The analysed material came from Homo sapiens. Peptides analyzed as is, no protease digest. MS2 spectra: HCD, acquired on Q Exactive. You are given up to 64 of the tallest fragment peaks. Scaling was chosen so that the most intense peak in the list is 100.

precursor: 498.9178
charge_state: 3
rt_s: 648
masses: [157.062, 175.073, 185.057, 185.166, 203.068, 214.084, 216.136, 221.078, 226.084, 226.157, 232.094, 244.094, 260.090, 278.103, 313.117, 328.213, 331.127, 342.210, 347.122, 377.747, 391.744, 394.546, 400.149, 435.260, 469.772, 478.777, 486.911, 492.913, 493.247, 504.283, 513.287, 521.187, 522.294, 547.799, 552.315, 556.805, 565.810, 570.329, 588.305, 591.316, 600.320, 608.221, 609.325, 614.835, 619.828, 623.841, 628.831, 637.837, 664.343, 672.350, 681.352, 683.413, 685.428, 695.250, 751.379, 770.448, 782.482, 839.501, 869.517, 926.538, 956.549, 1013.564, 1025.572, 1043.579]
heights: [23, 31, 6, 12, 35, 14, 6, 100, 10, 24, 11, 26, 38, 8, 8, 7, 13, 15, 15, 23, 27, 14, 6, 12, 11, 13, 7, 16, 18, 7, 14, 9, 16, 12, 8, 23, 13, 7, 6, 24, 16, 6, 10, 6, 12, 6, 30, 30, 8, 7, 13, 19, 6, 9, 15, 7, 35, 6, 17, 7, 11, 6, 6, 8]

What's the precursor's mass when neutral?
1493.732 Da, i.e. (m/z − 1.00728) × 3.

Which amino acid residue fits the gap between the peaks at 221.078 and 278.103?
The residue mass of glycine (G) is 57.021, which matches the gap of 57.025.

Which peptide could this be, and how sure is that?
PKSKELVSSSSSGSD
Conf.: confident, 99%

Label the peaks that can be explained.
157.062 -> int. SS-H2O | 175.073 -> int. SS | 203.068 -> y(2)-H2O | 214.084 -> int. SSG-H2O | 216.136 -> int. KS | 221.078 -> y(2) | 226.157 -> b(2) | 232.094 -> int. SSG | 260.090 -> y(3)-H2O | 278.103 -> y(3) | 342.210 -> b(6)++ | 347.122 -> y(4)-H2O | 391.744 -> b(7)++ | 435.260 -> b(8)++ | 469.772 -> b(9)-H2O++ | 478.777 -> b(9)++ | 492.913 -> precursor-H2O+++ | 493.247 -> precursor-NH3+++ | 513.287 -> b(10)-H2O++ | 521.187 -> y(6)-H2O | 522.294 -> b(10)++ | 552.315 -> b(5)-H2O | 556.805 -> b(11)-H2O++ | 565.810 -> b(11)++ | 570.329 -> b(5) | 600.320 -> b(12)-H2O++ | 608.221 -> y(7)-H2O | 609.325 -> b(12)++ | 628.831 -> b(13)-H2O++ | 637.837 -> b(13)++ | 672.350 -> b(14)-H2O++ | 681.352 -> b(14)++ | 683.413 -> b(6) | 695.250 -> y(8)-H2O | 782.482 -> b(7) | 869.517 -> b(8) | 956.549 -> b(9) | 1025.572 -> b(10)-H2O | 1043.579 -> b(10)

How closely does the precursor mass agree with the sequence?
Taking 498.9143 as the calculated m/z, the error equals +7.1 ppm.

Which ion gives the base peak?
m/z 221.078 is y(2): the last 2 residues (SD), charge 1+.